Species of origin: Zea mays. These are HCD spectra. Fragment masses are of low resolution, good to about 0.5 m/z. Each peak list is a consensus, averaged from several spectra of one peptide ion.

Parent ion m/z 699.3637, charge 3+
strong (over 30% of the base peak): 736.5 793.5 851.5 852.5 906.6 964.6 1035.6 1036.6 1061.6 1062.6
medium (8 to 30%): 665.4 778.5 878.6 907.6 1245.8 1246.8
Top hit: SGLIDHLGIEPLMMEALEK (90%)
Chemical formula: C92H154N22O29S2
Theoretical neutral mass: 2095.0693 Da
Bond coverage: 6 of 18
Annotated peaks: 851.5: y7 | 964.6: y8 | 1061.6: y9 | 736.5: b7 | 793.5: b8 | 906.6: b9 | 1035.6: b10 | 1245.8: b12 | 878.6: a9 | 852.5: y7 M+1 | 907.6: b9 M+1 | 1036.6: b10 M+1 | 1062.6: y9 M+1 | 1246.8: b12 M+1